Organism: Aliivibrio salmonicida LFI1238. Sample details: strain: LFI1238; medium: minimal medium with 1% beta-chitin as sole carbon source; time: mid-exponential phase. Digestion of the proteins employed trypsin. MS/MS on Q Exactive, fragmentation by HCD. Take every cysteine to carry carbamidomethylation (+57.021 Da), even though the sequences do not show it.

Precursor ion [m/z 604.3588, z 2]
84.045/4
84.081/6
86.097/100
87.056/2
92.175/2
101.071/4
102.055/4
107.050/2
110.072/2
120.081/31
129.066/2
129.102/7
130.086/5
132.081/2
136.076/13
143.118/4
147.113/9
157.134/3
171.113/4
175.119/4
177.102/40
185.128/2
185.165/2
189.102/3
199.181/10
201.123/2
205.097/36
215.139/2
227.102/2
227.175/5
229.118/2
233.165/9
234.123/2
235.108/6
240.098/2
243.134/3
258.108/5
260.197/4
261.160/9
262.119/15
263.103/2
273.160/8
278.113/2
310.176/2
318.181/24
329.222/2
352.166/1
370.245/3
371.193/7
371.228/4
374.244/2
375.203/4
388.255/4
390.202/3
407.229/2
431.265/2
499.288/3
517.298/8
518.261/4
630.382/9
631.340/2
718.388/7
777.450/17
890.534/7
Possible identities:
1. GFLLFLEQIK 99%
Molecular formula: C60H94N12O14; Calculated monoisotopic mass: 1206.7012 Da; Precursor mass error: +1.5 ppm; Intensity explained: 79%; Backbone bonds with an ion: 8 of 9; Measured neutral mass: 1206.703 Da; Order taken from the database: G1-F2
Fragment assignments:
84.045/4 "immonium E-H2O"
84.081/6 "immonium K-NH3"
86.097/100 "immonium L/I"
87.056/2 "unassigned"
92.175/2 "unassigned"
101.071/4 "immonium Q"
102.055/4 "immonium E"
107.050/2 "unassigned"
110.072/2 "unassigned"
120.081/31 "immonium F"
129.066/2 "unassigned"
129.102/7 "y1-H2O"
130.086/5 "y1-NH3"
132.081/2 "unassigned"
136.076/13 "unassigned"
143.118/4 "unassigned"
147.113/9 "y1"
157.134/3 "unassigned"
171.113/4 "unassigned"
175.119/4 "unassigned"
177.102/40 "a2"
185.128/2 "unassigned"
185.165/2 "unassigned"
189.102/3 "unassigned"
199.181/10 "int. LL-CO"
201.123/2 "unassigned"
205.097/36 "b2"
215.139/2 "int. LE-CO"
227.102/2 "unassigned"
227.175/5 "int. LL"
229.118/2 "unassigned"
233.165/9 "int. FL-CO"
234.123/2 "unassigned"
235.108/6 "unassigned"
240.098/2 "int. EQ-H2O"
243.134/3 "int. LE"
258.108/5 "int. EQ"
260.197/4 "y2"
261.160/9 "int. FL"
262.119/15 "unassigned"
263.103/2 "unassigned"
273.160/8 "unassigned"
278.113/2 "unassigned"
310.176/2 "unassigned"
318.181/24 "b3"
329.222/2 "unassigned"
352.166/1 "unassigned"
370.245/3 "y3-H2O"
371.193/7 "int. LEQ"
371.228/4 "y3-NH3"
374.244/2 "int. FLL"
375.203/4 "unassigned"
388.255/4 "y3"
390.202/3 "int. FLE"
407.229/2 "unassigned"
431.265/2 "b4"
499.288/3 "y4-H2O"
517.298/8 "y4"
518.261/4 "int. FLEQ"
630.382/9 "y5"
631.340/2 "unassigned"
718.388/7 "unassigned"
777.450/17 "y6"
890.534/7 "y7"